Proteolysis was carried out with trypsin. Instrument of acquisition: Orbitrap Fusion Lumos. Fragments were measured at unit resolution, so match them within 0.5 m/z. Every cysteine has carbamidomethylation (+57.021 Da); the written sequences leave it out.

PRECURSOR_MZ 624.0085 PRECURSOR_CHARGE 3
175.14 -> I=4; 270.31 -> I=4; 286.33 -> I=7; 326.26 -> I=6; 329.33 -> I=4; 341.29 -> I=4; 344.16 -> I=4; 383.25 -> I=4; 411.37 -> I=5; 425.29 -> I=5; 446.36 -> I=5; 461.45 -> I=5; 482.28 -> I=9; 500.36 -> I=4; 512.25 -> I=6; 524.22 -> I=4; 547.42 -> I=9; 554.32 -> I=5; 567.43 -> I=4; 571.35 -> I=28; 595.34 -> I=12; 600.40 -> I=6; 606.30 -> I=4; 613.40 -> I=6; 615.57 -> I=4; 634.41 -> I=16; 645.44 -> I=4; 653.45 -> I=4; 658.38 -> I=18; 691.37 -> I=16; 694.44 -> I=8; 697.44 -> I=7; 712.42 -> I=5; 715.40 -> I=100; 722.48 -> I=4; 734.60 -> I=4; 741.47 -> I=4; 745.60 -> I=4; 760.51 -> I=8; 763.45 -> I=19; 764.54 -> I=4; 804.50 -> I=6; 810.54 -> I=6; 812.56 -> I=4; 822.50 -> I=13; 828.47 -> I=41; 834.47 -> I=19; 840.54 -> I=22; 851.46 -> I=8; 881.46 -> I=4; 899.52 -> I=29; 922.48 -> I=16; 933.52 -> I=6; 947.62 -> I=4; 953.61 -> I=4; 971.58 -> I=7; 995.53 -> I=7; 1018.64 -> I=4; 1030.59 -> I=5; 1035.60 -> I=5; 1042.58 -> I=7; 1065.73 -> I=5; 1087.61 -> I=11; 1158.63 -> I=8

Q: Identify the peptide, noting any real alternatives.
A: ETIVGIVAGMAIGSPALDR
Match confidence: firm
Other candidates: n/a

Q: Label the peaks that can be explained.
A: 175.14 (y1), 286.33 (y5++), 326.26 (b3-H2O), 344.16 (b3), 425.29 (b4-H2O), 482.28 (b5-H2O), 500.36 (b5), 554.32 (y5-NH3), 571.35 (y5), 595.34 (b6-H2O), 613.40 (b6), 658.38 (y6), 694.44 (b7-H2O), 697.44 (y7-H2O), 712.42 (b7), 715.40 (y7), 734.60 (b16++), 810.54 (y8-H2O), 822.50 (b9-H2O), 828.47 (y8), 840.54 (b9), 899.52 (y9), 971.58 (b10), 1030.59 (y10), 1042.58 (b11), 1087.61 (y11), 1158.63 (y12)

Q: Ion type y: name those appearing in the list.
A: y1, y5, y6, y7, y8, y9, y10, y11 and y12.

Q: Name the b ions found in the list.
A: b3, b5, b6, b7, b9, b10, b11 and b16.